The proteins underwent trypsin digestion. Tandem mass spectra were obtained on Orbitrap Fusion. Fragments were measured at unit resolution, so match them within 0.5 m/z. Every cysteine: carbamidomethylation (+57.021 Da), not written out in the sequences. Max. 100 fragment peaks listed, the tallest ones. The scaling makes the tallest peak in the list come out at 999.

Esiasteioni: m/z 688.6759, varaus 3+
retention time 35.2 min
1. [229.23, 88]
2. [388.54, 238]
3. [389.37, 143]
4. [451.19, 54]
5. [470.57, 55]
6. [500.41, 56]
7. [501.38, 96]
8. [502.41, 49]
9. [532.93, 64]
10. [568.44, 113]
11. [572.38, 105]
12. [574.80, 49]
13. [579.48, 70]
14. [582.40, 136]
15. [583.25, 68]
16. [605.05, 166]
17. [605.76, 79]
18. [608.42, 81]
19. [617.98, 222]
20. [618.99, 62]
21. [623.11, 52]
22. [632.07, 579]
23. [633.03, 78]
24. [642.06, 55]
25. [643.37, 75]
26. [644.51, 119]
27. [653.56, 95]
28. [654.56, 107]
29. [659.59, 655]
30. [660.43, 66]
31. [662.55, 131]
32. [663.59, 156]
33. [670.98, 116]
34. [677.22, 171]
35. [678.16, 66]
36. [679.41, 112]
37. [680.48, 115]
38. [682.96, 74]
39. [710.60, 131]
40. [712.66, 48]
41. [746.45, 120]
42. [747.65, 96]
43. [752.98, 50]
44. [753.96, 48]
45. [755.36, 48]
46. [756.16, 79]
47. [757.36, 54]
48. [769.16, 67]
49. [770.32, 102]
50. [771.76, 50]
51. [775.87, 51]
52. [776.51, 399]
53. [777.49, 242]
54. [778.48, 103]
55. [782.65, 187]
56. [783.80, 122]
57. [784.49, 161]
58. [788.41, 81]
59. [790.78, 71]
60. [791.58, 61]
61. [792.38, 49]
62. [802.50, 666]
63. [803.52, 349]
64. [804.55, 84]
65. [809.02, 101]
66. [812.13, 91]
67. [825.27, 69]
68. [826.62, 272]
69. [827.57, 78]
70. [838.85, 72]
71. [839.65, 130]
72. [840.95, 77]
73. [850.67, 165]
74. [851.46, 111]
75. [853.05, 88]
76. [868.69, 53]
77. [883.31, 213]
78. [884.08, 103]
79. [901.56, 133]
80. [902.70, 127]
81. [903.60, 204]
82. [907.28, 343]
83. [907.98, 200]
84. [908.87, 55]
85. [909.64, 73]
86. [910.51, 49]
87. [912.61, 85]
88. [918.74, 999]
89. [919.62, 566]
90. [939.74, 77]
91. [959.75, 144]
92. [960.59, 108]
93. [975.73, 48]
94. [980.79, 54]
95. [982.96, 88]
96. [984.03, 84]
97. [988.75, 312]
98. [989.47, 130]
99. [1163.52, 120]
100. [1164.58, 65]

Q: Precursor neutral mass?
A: 2063.006 Da = 3 × (m/z − 1.00728).

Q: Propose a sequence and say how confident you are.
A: VEAIFHMGDYVDDALQIK
Probability: 99%

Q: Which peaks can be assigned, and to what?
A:
mz,ion
501.38,y4+
572.38,y5+
802.50,y7+
901.56,y8+
532.93,y9++
752.98,y13++
826.62,y14++
918.74,y16++
982.96,y17++
229.23,b2+
1163.52,b10+
582.40,b10++
632.07,b11++
782.65,b14++
838.85,b15++
959.75,b17++
784.49,y7-H2O+
679.41,b6-H2O+
803.52,y7+ M+1
1164.58,b10+ M+1

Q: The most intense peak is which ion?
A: For m/z 918.74, the assignment is y16++: the last 16 residues (AIFHMGDYVDDALQIK), charge 2+.